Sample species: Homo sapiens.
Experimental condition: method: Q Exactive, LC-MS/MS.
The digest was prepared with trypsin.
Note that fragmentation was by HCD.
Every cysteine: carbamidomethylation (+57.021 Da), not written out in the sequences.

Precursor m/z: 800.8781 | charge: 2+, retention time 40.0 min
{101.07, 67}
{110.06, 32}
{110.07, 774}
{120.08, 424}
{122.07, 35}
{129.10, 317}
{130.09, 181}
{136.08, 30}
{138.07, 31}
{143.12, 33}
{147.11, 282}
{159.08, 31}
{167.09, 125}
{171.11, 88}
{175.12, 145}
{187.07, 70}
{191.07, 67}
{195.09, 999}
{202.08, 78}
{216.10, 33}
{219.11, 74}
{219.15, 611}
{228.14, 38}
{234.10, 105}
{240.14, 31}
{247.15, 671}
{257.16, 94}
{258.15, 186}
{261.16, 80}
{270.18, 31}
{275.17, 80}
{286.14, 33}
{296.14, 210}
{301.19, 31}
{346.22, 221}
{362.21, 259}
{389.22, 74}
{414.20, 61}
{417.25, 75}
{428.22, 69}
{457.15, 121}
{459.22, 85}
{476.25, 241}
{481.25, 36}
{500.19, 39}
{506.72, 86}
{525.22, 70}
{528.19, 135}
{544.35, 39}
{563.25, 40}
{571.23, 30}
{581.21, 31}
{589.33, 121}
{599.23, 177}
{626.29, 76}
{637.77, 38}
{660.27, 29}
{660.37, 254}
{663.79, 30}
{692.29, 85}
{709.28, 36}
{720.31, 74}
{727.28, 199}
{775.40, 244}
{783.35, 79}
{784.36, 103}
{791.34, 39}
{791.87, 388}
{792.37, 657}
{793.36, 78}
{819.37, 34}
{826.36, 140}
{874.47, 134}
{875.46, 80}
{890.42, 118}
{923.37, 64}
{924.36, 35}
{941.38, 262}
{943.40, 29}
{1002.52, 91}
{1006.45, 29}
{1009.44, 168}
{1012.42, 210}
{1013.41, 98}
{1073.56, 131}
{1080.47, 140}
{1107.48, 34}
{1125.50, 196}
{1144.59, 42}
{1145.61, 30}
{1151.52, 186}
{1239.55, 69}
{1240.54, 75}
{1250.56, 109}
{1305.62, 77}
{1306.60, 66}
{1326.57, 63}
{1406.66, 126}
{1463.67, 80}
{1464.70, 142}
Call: HGTCAAQ(deam)VDALNSQK, 0.99
Modifications: deamidation on Q7; Calculated monoisotopic mass: 1599.7311 Da; Error: +6.6 ppm; Protein: Ribonuclease T2 (RNASET2, O00584); Protein positions: 118-132; Taxon: Homo sapiens
Peak annotations:
y1 +K: 147.11
y2 +Q: 275.17
y3 +S: 362.21
y4 +N: 476.25
y5 +L: 589.33
y6 +A: 660.37
y7 +D: 775.40
y8 +V: 874.47
y12: 1305.62
y13 +T: 1406.66
b2 +HG: 195.09
b3 +T: 296.14
b7: 727.28
b8 +V: 826.36
b9 +D: 941.38
b10 +A: 1012.42
b10^2: 506.72
b11 +L: 1125.50
b11^2: 563.25
b12 +N: 1239.55
b13 +S: 1326.57
b13^2: 663.79
y1-18: 129.10
y1-17: 130.09
y2-18: 257.16
y2-17: 258.15
y4-17: 459.22
b7-18: 709.28
b9-18: 923.37
b9-17: 924.36
a2: 167.09
precursor-18^2: 791.87
precursor-17^2: 792.37
int. GT: 159.08
int. DA: 187.07
int. NS: 202.08
int. SQ: 216.10
int. LN: 228.14
int. VDA: 286.14
int. DALN: 414.20
imm. Q: 101.07
imm. H: 110.07
b12 13C: 1240.54